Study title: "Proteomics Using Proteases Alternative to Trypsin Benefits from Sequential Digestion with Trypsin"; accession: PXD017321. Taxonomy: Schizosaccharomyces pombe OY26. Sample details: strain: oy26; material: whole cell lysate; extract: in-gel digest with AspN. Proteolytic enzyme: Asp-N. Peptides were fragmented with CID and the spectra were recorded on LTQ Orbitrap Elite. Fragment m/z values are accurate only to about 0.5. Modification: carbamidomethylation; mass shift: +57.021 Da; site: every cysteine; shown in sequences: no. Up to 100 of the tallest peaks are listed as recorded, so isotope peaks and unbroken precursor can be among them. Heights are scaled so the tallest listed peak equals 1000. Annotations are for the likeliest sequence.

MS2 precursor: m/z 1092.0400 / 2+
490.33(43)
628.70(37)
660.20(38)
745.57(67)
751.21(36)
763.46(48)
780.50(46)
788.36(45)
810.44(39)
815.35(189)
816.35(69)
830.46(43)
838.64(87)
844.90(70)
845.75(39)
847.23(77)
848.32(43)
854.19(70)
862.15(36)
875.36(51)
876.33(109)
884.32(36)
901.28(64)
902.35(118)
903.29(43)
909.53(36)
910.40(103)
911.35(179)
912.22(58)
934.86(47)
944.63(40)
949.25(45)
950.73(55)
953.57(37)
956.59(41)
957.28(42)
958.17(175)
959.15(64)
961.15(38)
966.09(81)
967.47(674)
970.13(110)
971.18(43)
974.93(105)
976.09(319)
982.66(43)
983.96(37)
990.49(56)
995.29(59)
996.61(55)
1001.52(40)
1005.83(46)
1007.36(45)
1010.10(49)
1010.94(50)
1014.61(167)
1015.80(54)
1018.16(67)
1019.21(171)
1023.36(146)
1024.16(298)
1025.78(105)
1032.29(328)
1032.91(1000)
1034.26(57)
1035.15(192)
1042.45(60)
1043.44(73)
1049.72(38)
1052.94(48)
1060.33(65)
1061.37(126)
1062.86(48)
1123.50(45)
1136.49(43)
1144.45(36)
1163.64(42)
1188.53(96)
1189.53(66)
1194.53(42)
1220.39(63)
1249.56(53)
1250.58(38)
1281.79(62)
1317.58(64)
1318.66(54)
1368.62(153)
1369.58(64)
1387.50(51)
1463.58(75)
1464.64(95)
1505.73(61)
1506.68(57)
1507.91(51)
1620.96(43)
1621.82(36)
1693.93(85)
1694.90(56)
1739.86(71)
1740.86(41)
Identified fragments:
y(4)	490.33
y(9)	1123.50
y(10) +A	1194.53
y(12) +SS	1368.62
y(13) +H	1505.73
y(15) +SF	1739.86
y(17)++ +AK	970.13
b(7)	815.35
b(8) +S	902.35
b(11) +SAK	1188.53
b(13) +FQ	1463.58
b(15) +TE	1693.93
b(16)++ +K	911.35
b(17)++ +E	976.09
b(18)++ +I	1032.91
y(7)-H2O	830.46
y(18)-H2O++	1025.78
b(6)-H2O	660.20
b(8)-H2O	884.32
b(10)-H2O	1042.45
b(10)-NH3	1043.44
b(12)-H2O	1317.58
b(7) iso1	816.35
b(8) iso1	903.29
b(11) iso1	1189.53
y(12) iso1	1369.58
y(13) iso1	1506.68
b(15) iso1	1694.90
y(15) iso1	1740.86
Potential peptides:
1. DEAKSFHSSAKFQTEKEIT, probability 90%
Formula: C95H147N25O34
Monoisotopic mass: 2182.0542 Da
Error: +5.1 ppm
Intensity explained: 38%
Protein match: Protein transport protein sec31 (sec31, O13637)
Position in protein: 417-435
Observed mass: 2182.065 Da
Order not fixed by the main ion series: D1-E2, A3-K4, S5-F6, F12-Q13, T14-E15